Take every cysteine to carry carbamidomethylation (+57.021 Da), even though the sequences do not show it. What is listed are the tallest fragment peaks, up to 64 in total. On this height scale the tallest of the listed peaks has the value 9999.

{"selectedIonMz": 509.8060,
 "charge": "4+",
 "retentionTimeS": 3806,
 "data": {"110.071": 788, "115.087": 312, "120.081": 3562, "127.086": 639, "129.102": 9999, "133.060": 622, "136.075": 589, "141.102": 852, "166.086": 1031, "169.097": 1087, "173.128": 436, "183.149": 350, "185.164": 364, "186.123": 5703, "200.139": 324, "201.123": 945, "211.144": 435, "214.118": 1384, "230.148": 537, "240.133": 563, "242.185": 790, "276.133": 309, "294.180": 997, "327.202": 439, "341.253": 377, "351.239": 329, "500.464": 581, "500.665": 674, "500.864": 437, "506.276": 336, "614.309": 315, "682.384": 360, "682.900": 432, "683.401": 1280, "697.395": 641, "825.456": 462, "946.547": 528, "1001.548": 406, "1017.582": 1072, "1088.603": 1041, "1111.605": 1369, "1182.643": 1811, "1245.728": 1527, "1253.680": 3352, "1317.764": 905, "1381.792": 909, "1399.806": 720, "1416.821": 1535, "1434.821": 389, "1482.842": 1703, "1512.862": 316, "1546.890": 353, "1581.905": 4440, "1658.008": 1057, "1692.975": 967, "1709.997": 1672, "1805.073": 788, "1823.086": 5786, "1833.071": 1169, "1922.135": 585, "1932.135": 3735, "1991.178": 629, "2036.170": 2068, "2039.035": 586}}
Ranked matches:
- NVLKVTKAAGTKKQFQKF (0.99)
Calculated mass: 2035.1942 Da; Precursor error: +0.3 ppm; Bonds covered: 11 of 17; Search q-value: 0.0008; Measured neutral mass: 2035.195 Da; Order not shown by the fragments: A9-K12, K13-Q16
Fragment ions:
y1 166.086
y2 294.180
y6 825.456
y10 1182.643
y11 1253.680
y12 1381.792
y13 1482.842
y14 1581.905
y15 1709.997
y16 1823.086
y17 1922.135
b2 214.118
b3 327.202
y12-H2O²⁺ 682.384
y15-NH3 1692.975
y16-H2O 1805.073
a2 186.123
internal-VT-CO 173.128
internal-KA 200.139
internal-VT 201.123
internal-TK 230.148
internal-LK 242.185
internal-QF 276.133
internal-VLK 341.253
imm(F) 120.081

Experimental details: Species: Mus musculus. The experiment did not involve protease digestion of the sample. The spectra were recorded on Q Exactive.